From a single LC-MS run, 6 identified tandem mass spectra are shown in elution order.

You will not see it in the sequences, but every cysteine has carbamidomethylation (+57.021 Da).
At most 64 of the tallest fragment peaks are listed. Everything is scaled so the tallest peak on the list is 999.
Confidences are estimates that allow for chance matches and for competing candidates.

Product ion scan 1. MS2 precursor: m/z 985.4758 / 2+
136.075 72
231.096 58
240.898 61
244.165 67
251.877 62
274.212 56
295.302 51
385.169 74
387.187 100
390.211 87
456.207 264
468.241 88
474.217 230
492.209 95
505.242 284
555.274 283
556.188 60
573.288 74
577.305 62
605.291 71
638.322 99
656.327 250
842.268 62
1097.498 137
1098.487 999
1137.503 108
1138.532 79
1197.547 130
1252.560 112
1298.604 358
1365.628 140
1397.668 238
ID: SVTDAVVTVPAYFN(deam)DSQR [high, 85%]
Calculated monoisotopic mass: 1968.9429 Da
Fragment annotation: 390.211 -> y3; 505.242 -> y4; 1098.487 -> y9; 1197.547 -> y10; 1298.604 -> y11; 1397.668 -> y12; 474.217 -> b5; 573.288 -> b6; 385.169 -> b4-H2O; 456.207 -> b5-H2O; 555.274 -> b6-H2O; 387.187 -> internal VTDA; 136.075 -> immonium Y

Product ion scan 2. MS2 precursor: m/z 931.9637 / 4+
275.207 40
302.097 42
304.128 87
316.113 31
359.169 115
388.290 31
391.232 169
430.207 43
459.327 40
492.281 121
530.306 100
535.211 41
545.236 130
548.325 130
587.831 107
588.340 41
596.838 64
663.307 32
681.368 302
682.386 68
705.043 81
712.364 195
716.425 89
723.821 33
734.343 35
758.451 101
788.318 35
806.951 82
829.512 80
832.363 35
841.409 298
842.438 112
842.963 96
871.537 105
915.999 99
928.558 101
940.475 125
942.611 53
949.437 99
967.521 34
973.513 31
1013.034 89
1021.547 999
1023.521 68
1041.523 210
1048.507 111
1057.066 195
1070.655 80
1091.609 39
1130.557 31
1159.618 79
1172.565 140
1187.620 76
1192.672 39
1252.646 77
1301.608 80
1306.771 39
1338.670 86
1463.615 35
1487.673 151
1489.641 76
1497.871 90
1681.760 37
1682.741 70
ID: AKYGQDATNVGDEGGFAPNFADGGEALQLLQEAIKK as its M+2 isotope [very high, 99%]
Calculated monoisotopic mass: 3721.8224 Da
Fragment annotation: 275.207 -> y2; 388.290 -> y3; 459.327 -> y4; 716.425 -> y6; 829.512 -> y7; 1070.655 -> y9; 1497.871 -> y14; 806.951 -> y15++; 915.999 -> y17++; 1021.547 -> y19++; 681.368 -> y19+++; 1057.066 -> y20++; 705.043 -> y20+++; 1187.620 -> y23++; 663.307 -> b6; 734.343 -> b7; 949.437 -> b9; 1048.507 -> b10; 1463.615 -> b15; 1681.760 -> b17; 1013.034 -> y19-NH3++; 359.169 -> b7-NH3++; 832.363 -> b17-H2O++; 302.097 -> internal GDE; 430.207 -> internal FAPN; 545.236 -> internal PNFAD

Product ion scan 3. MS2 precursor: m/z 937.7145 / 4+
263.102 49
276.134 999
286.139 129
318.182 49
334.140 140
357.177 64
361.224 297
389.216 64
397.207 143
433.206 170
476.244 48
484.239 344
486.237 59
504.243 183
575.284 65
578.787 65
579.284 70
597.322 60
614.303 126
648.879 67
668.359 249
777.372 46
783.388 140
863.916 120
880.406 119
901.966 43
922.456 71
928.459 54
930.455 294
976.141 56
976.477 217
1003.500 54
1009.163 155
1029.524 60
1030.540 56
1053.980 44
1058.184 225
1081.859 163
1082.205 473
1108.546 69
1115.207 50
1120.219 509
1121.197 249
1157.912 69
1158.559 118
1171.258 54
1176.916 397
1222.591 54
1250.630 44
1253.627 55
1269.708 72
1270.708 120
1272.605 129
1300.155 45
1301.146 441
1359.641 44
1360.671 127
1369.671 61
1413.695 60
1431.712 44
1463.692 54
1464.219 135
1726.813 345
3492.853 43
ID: AFGLDAFVTSHPVQVTVNHPDEINEVFDAISYSK as its M+1 isotope [very high, 99%]
Calculated monoisotopic mass: 3745.8264 Da
Fragment annotation: 397.207 -> y3; 484.239 -> y4; 597.322 -> y5; 668.359 -> y6; 783.388 -> y7; 930.455 -> y8; 1029.524 -> y9; 1158.559 -> y10; 1272.605 -> y11; 1726.813 -> y15; 863.916 -> y15++; 1301.146 -> y23++; 1369.671 -> y24++; 1463.692 -> y26++; 976.141 -> y26+++; 1009.163 -> y27+++; 1058.184 -> y28+++; 1081.859 -> y29+++; 1120.219 -> y30+++; 1157.912 -> y31+++; 1176.916 -> y32+++; 276.134 -> b3; 389.216 -> b4; 504.243 -> b5; 575.284 -> b6; 922.456 -> b9; 1359.641 -> b25++; 1360.671 -> y24-H2O++; 486.237 -> b5-H2O; 1108.546 -> b21-NH3++; 361.224 -> a4; 263.102 -> internal FD; 286.139 -> internal GLD; 318.182 -> internal FGL; 334.140 -> internal DAF; 357.177 -> internal EIN; 433.206 -> internal FGLD; 976.477 -> y26+++ 13C

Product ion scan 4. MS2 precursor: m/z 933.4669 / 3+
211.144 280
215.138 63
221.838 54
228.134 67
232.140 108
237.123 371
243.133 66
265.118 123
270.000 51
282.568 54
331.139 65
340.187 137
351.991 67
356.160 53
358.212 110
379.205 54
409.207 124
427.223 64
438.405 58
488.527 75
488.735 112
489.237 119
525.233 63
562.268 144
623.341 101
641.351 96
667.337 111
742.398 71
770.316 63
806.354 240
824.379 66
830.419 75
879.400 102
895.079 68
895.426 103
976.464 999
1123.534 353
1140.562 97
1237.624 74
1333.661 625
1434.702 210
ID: TYTDELTPIESITPIFPGANWFER as its M+1 isotope [high, 90%]
Calculated monoisotopic mass: 2796.3647 Da
Fragment annotation: 879.400 -> y7; 976.464 -> y8; 488.735 -> y8++; 1123.534 -> y9; 562.268 -> y9++; 1333.661 -> y11; 667.337 -> y11++; 1434.702 -> y12; 265.118 -> b2; 824.379 -> b7; 806.354 -> b7-H2O; 237.123 -> a2; 211.144 -> internal PI; 215.138 -> internal LT; 243.133 -> internal EL; 340.187 -> internal PIE; 358.212 -> internal PIF; 641.351 -> internal PIESIT; 489.237 -> y8++ 13C

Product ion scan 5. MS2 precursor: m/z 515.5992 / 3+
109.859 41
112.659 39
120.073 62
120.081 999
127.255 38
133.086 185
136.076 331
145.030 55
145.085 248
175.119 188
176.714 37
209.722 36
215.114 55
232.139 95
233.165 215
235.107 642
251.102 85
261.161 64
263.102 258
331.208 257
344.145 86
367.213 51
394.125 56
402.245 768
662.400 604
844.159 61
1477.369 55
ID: DFLDDYIFLAVGR as its M+1 isotope [very high, 99%]
Calculated monoisotopic mass: 1542.7718 Da
Fragment annotation: 175.119 -> y1; 232.139 -> y2; 331.208 -> y3; 402.245 -> y4; 662.400 -> y6; 263.102 -> b2; 215.114 -> y2-NH3; 235.107 -> a2; 233.165 -> internal FL-CO; 261.161 -> internal FL; 344.145 -> internal LDD; 394.125 -> internal DDY; 120.081 -> immonium F; 136.076 -> immonium Y

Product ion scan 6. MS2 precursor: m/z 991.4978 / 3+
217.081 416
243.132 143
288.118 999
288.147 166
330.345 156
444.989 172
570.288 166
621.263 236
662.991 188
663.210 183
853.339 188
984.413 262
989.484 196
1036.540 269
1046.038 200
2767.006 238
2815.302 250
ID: SEAFWIFIEDVDGEALLHSEYFLLK as its M+1 isotope [high, 90%]
Calculated monoisotopic mass: 2970.4691 Da
Fragment annotation: 1036.540 -> y8; 989.484 -> y17++; 1046.038 -> y18++; 217.081 -> b2; 288.118 -> b3; 621.263 -> b5; 243.132 -> internal IE

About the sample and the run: Sampled organism(s): Trichoplax sp. H2. Metaproteomics of whole Trichoplax H2 animals hosting two intracellular bacterial symbionts. Pooled samples of 10 or 30 individuals were analysed to characterise symbiont physiology. No experimental contrast between conditions is designed. The sample: material: whole animals. Proteins were proteolysed with trypsin. Tandem mass spectra were obtained on Q Exactive by means of HCD fragmentation.